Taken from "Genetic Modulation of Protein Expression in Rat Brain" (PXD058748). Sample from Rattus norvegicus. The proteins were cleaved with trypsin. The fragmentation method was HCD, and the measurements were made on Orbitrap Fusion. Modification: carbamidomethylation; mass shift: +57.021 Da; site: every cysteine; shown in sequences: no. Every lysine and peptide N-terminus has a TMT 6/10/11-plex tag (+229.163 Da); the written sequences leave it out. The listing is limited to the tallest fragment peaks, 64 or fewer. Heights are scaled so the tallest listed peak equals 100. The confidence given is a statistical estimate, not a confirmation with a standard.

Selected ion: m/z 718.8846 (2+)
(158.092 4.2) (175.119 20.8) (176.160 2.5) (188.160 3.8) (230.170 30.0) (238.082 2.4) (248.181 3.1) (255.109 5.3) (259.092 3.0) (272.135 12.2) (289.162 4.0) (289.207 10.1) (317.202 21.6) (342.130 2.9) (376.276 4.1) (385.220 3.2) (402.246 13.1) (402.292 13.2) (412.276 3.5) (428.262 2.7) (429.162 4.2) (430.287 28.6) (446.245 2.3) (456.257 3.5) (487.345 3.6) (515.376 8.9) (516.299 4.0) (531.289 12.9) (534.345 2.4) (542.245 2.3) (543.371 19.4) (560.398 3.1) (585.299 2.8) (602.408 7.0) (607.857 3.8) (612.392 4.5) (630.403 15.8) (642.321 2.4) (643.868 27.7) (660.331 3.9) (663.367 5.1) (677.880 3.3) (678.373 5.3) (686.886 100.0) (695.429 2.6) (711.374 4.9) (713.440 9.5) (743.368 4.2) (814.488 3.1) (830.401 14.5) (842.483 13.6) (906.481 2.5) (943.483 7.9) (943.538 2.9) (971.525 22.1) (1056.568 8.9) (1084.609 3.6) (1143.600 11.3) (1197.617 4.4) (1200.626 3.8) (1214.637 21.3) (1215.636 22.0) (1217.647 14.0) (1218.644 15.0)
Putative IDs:
1) SLISM(ox)EEINR, confident, 99%
Theoretical neutral mass: 1435.7544 Da | Precursor error: +0.2 ppm | Cleavages seen: 9 of 9 | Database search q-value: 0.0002
Peak labels:
686.886  prec-CH4SO++
230.170  intact tag
430.287  b2
971.525  b7-CH4SO
317.202  b1
175.119  y1
543.371  b3
630.403  b4
830.401  y7-CH4SO
842.483  b6-CH4SO
402.292  a2
402.246  y3
531.289  y4
272.135  y2-NH3
289.207  a1
713.440  b5-CH4SO
1056.568  y9-CH4SO
515.376  a3
943.483  y8-CH4SO
602.408  a4
612.392  b4-H2O
158.092  y1-NH3
743.368  y6-CH4SO
289.162  y2
660.331  y5
1084.609  b8-CH4SO
412.276  b2-H2O
385.220  y3-NH3
906.481  b6
642.321  y5-H2O